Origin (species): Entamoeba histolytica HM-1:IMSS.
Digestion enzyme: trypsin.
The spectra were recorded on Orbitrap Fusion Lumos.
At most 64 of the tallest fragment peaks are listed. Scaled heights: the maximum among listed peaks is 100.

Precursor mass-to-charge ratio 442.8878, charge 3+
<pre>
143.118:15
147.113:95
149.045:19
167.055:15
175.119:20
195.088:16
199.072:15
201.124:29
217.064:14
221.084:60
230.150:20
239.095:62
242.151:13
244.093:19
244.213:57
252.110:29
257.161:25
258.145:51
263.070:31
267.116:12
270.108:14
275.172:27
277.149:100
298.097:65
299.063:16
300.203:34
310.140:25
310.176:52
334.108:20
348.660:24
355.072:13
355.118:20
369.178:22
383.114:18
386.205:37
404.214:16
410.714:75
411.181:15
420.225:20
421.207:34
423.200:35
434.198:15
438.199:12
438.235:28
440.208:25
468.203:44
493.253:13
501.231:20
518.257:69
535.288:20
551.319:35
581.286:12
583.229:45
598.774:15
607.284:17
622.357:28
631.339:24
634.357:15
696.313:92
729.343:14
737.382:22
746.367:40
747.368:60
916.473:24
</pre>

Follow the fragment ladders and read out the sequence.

With m/z 442.8878 and charge 3+, the precursor has a neutral mass of 1325.642 Da.

y fragments, read from the C-terminus, starting with one water and one proton (19.018):
y1 147.113: +128.095 = K
y2 275.172: +128.059 = Q
y3 404.214: +129.042 = E
y4 518.257: +114.043 = N
y5 631.339: +113.082 = L/I
y6 746.367: +115.028 = D
y8 916.473: +170.106 = a gap (could be A + V, or G + L/I, in either order)
From the end of the y ladder to the whole peptide (MH+): 410.18 = a gap, not read here

b ladder, read from the N-terminal end, beginning with a proton (1.007):
b? 411.181: +410.174 = a gap, not read here
b? 468.203: +57.022 = G
b? 581.286: +113.083 = L/I
b? 696.313: +115.027 = D

Combined: <410.174>GLDLNEQK. These steps give only the mass of each gap. I and L are not distinguished.

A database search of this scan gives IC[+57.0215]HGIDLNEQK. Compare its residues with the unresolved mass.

410.174: IC[+57.0215]H, 410.174 by calculation
Its calculated mass is 1325.640 Da, and the precursor gives 1325.642.

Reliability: almost certain, 99%
Assignments:
y1	147.113
y2-H2O	257.161
y2-NH3	258.145
y2	275.172
b6++	348.660
C[+57.0215]HG internal	355.118
y3-H2O	386.205
y3	404.214
b3	411.181
HGID internal	423.200
a4	440.208
b4	468.203
y4-NH3	501.231
y4	518.257
b5	581.286
y10-NH3++	598.774
y10++	607.284
y5	631.339
b6	696.313
y6-NH3	729.343
y6	746.367
y8	916.473
Probably co-isolated: M[+15.9949]DAIQYK (2+, m/z 442.71): b2 263.070, y2 310.176, b3 334.108, y3 438.235, y4 551.319, y5 622.357, y6 737.382